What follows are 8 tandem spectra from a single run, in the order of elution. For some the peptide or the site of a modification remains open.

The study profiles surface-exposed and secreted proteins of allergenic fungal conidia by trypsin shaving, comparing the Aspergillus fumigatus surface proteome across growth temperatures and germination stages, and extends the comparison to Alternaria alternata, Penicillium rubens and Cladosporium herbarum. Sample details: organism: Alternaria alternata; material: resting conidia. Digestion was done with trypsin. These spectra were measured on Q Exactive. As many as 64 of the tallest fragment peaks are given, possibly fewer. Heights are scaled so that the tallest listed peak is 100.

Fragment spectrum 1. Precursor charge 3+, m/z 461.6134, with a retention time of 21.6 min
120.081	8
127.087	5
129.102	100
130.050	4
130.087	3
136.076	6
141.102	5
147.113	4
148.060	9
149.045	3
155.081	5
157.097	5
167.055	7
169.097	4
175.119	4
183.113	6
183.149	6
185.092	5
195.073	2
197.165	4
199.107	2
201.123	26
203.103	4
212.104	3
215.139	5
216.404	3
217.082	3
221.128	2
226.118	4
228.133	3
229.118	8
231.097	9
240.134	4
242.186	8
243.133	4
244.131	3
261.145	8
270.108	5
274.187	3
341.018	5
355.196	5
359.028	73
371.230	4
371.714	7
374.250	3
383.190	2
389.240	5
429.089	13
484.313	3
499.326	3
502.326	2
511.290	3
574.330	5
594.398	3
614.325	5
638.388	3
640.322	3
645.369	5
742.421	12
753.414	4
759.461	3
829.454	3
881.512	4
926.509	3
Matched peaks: 129.102 y1-H2O | 242.186 y2-H2O | 389.240 y3 | 157.097 b3++ | 881.512 b8 | 371.230 y3-H2O | 147.113 y1 | 484.313 y4-H2O | 130.087 y1-NH3 | 502.326 y4
Sequence: KPSEPKTLLELK, 0.55

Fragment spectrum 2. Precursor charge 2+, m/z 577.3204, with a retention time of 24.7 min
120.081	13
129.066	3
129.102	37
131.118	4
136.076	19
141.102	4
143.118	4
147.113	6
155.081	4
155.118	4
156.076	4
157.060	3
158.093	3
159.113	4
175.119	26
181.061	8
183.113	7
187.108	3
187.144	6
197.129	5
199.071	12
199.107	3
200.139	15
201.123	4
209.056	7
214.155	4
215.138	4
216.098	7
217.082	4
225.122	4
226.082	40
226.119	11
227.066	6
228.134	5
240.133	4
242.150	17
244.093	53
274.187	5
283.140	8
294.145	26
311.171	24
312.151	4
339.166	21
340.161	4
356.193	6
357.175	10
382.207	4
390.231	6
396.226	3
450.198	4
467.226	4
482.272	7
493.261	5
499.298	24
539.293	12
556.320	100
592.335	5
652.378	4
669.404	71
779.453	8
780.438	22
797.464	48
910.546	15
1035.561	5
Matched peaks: 556.320 y5 | 669.404 y6 | 244.093 b2 | 797.464 y7 | 226.082 b2-H2O | 175.119 y1 | 499.298 y4 | 780.438 y7-NH3 | 339.166 b3-H2O | 242.150 IQ internal | 200.139 NI-CO internal | 910.546 y8 | 539.293 y5-NH3 | 226.119 PQ internal | 357.175 b3 | 283.140 GPQ internal | 216.098 a2 | 482.272 y4-NH3 | 356.193 NIQ internal | 227.066 b2-NH3 | 228.134 NI internal | 274.187 y2 | 382.207 GPQV internal | 214.155 IQ-CO internal | 652.378 y6-NH3 | 155.081 GP internal | 467.226 b4-H2O | 158.093 y1-NH3 | 396.226 QLGP internal
Sequence: ENIQLGPQVR, 0.99

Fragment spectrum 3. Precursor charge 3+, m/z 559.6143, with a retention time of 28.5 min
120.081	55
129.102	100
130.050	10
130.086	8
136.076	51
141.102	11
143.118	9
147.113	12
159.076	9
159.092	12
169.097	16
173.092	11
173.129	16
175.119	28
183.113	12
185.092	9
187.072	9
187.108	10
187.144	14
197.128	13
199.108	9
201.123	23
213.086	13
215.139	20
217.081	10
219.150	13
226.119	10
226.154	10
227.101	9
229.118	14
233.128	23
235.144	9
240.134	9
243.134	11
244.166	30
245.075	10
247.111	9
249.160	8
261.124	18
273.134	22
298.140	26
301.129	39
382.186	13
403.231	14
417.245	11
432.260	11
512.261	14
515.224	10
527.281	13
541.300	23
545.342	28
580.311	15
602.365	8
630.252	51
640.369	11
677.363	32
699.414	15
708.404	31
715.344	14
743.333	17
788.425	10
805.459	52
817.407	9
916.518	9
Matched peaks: 129.102 y1-H2O | 805.459 y6 | 136.076 Imm-Y | 630.252 b5 | 301.129 b2 | 708.404 y5 | 545.342 y4 | 273.134 a2 | 743.333 b6 | 715.344 a6 | 403.231 y6++ | 382.186 b3-H2O | 147.113 y1 | 432.260 y3 | 788.425 y6-NH3 | 515.224 b4 | 130.086 y1-NH3
Sequence: HYVDDLEPYIERK, 0.99

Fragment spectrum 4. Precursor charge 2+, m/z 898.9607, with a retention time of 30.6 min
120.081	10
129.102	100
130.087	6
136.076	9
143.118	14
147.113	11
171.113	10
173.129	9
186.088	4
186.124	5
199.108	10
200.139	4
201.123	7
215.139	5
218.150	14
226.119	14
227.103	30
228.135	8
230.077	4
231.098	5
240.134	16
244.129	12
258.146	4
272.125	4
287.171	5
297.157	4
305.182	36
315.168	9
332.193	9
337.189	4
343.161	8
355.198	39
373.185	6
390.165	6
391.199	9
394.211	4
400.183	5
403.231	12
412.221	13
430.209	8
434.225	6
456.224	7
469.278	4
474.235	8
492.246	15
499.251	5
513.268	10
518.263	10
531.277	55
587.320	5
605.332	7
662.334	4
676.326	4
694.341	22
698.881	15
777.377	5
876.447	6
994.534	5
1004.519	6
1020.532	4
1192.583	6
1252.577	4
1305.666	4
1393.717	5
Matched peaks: 129.102 y1-H2O | 698.881 y14++ | 218.150 y2 | 143.118 a2 | 403.231 y4 | 147.113 y1 | 171.113 b2 | 332.193 y3 | 315.168 y3-NH3 | 201.123 y2-NH3 | 130.087 y1-NH3 | 400.183 b4 | 1393.717 b14 | 200.139 y2-H2O
Sequence: AVNDGPAAVREALEANAK via the M+1 peak, 0.40; or AVN(deam)DGPAAVREALEANAK, 0.40

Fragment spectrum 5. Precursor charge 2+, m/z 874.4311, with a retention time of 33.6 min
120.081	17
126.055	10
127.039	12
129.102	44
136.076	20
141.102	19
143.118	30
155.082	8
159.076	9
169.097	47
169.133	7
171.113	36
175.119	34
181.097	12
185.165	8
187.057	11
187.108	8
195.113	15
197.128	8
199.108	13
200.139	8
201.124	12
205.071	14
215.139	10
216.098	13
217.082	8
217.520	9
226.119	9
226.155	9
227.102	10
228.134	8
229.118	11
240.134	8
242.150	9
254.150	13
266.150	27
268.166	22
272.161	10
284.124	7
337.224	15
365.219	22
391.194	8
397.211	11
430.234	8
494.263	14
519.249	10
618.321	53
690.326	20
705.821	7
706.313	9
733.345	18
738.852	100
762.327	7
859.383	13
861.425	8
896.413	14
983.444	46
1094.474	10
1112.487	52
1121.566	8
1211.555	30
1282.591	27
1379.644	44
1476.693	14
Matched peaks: 738.852 y13++ | 618.321 y5 | 1112.487 y9 | 169.097 PA internal | 983.444 y8 | 1379.644 y12 | 171.113 b2 | 175.119 y1 | 1211.555 y10 | 143.118 a2 | 266.150 PPA internal | 1282.591 y11 | 365.219 PPAV internal | 268.166 PAV internal | 136.076 Imm-Y | 690.326 y12++ | 141.102 PA-CO internal | 733.345 y6 | 195.113 PP internal | 896.413 y7 | 494.263 PPAVE internal | 1476.693 y13 | 199.108 TP internal | 254.150 b3-H2O | 216.098 QS internal | 181.097 TP-H2O internal | 201.124 VE-CO internal | 229.118 VE internal | 397.211 PAVE internal | 272.161 b3 | 519.249 y4 | 1094.474 y9-H2O | 215.139 LT internal | 391.194 y3 | 228.134 VQ internal | 217.082 ES internal | 197.128 LT-H2O internal | 200.139 VQ-CO internal
Sequence: GLTPPAVESYDVQSER, 0.99

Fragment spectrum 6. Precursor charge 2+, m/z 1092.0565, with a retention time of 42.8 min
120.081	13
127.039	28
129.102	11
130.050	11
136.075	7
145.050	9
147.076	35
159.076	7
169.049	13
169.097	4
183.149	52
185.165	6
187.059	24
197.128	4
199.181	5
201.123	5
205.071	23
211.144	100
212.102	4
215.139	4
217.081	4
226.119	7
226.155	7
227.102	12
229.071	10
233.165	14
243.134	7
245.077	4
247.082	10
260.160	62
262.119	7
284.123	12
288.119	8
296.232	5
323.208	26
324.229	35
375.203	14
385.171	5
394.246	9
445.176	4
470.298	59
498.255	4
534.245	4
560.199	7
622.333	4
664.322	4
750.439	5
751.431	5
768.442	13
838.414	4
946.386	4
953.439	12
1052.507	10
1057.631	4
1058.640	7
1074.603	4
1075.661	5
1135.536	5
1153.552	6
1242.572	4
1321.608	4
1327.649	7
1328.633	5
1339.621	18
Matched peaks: 260.160 y2 | 470.298 y4 | 147.076 y1 | 324.229 PLI internal | 323.208 PPK internal | 375.203 b3 | 233.165 a2 | 120.081 Imm-F | 768.442 b7 | 284.123 GEP internal | 130.050 y1-NH3 | 394.246 PPKA internal | 288.119 TGE internal | 1327.649 b12 | 243.134 y2-NH3 | 560.199 PMTDD internal | 385.171 TGEP internal | 445.176 PMTD internal | 664.322 b12++
Sequence: IFNPPKAPMTDDVTGEPLIQ, 0.90

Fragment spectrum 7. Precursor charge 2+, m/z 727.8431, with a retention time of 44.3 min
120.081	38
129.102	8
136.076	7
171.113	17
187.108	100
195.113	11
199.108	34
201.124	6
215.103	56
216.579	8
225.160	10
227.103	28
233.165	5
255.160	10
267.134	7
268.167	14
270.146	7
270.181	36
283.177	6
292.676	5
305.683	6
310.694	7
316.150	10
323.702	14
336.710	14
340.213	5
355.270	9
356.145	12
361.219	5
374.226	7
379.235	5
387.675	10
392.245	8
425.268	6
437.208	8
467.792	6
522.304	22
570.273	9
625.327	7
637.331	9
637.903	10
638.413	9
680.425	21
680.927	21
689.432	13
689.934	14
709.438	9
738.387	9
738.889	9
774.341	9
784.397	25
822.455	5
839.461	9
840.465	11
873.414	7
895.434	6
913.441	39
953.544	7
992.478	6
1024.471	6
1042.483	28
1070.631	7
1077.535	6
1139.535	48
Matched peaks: 187.108 a2 | 215.103 b2 | 1139.535 y9 | 913.441 y7 | 120.081 Imm-F | 199.108 TP internal | 1042.483 y8 | 227.103 PE internal | 784.397 y6 | 522.304 y4 | 171.113 TP-CO internal | 356.145 PEE internal | 316.150 b3 | 637.331 y5 | 774.341 PEEFDR internal | 570.273 y9++ | 267.134 y2 | 1024.471 y8-H2O | 201.124 VT internal | 895.434 y7-H2O
Sequence: DVTPEEFDRVFT, 0.99

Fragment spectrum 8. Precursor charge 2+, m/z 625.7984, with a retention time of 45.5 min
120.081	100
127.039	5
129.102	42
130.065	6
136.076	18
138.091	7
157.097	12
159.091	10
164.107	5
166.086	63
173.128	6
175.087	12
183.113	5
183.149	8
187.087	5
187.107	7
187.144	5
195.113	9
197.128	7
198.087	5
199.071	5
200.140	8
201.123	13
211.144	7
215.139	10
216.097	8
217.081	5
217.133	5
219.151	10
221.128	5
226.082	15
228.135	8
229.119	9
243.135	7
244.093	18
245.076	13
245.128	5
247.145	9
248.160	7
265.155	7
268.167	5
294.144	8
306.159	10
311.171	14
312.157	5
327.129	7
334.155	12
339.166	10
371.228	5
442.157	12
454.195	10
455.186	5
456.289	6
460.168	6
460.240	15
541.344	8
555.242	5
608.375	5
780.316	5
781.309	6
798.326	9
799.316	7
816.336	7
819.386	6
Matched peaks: 120.081 Imm-F | 166.086 y1 | 244.093 b2 | 226.082 b2-H2O | 454.195 b4-H2O | 339.166 b3-H2O | 798.326 b7-H2O | 247.145 y2-H2O | 216.097 a2 | 265.155 y2 | 816.336 b7 | 799.316 b7-NH3 | 460.168 DENT internal | 371.228 TIGV internal | 455.186 b4-NH3
Sequence: ENIDENTIGVF, 0.80